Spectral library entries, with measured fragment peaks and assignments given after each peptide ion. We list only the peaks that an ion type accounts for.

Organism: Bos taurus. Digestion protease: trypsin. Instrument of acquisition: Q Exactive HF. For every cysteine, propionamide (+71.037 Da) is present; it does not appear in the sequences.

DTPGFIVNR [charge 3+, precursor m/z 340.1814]
[86.10] 100 (immonium L/I)
[388.23] 58 (y3)
[72.08] 36 (immonium V)
[289.16] 29 (y2)
[155.08] 26 (int. PG)
[120.08] 23 (immonium F)
[189.09] 21 (a2)
[175.12] 19 (y1)
[302.15] 15 (int. PGF)
[705.40] 14 (y6)
[272.13] 13 (y2-NH3)
[501.31] 10 (y4)
[217.08] 9 (b2)
[500.21] 9 (b5-H2O)
[371.16] 7 (b4)
[648.38] 5 (y5)
[127.09] 5 (int. PG-CO)
[371.20] 4 (y3-NH3)
[401.73] 4 (y7++)
[353.14] 4 (b4-H2O)
[518.22] 3 (b5)
[88.04] 3 (a1)
[158.09] 3 (y1-NH3)
[112.09] 2 (immonium R-NH3)
[74.06] 2 (immonium T)
[214.12] 2 (int. VN)
[194.62] 2 (y3++)
[296.12] 2 (b3-H2O)
[415.23] 2 (int. PGFI)
P(correct): 99%